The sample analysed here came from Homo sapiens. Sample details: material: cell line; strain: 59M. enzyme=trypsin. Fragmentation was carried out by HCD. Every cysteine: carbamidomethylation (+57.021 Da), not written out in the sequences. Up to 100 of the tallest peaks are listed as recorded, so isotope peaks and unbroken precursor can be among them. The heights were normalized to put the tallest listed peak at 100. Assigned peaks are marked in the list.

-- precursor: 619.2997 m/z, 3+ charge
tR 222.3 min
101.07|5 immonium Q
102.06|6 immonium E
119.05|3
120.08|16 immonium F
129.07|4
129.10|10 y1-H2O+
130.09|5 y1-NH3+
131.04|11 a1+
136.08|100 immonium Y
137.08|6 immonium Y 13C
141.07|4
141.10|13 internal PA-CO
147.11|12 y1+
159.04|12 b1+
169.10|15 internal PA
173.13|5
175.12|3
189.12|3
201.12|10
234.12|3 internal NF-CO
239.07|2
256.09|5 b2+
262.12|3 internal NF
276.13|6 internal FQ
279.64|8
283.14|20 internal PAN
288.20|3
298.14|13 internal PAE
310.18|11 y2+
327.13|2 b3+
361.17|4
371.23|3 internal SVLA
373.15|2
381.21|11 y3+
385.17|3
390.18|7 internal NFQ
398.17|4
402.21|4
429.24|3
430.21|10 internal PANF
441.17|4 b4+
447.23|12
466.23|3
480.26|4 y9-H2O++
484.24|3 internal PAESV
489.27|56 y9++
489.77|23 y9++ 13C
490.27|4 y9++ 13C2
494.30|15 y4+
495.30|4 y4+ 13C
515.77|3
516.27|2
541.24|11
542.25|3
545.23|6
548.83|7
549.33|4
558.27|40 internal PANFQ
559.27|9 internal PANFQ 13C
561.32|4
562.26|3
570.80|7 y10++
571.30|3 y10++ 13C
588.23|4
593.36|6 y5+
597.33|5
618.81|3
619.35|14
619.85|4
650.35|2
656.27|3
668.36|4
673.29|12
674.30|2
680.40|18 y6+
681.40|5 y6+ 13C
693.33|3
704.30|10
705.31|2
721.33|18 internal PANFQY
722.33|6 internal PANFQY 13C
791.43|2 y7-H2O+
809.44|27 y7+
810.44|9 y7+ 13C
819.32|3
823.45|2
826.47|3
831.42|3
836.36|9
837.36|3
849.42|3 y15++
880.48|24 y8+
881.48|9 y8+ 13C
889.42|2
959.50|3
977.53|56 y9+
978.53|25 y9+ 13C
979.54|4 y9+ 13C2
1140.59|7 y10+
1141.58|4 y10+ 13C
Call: (carb)-DPANFQYPAESVLAYK (99%)
Modified residues: carbamylation on the N-terminus | Precursor mass error: -0.8 ppm | Intensity explained: 76% | Bonds covered: 14 of 15 | Order not shown by the fragments: F5-Q6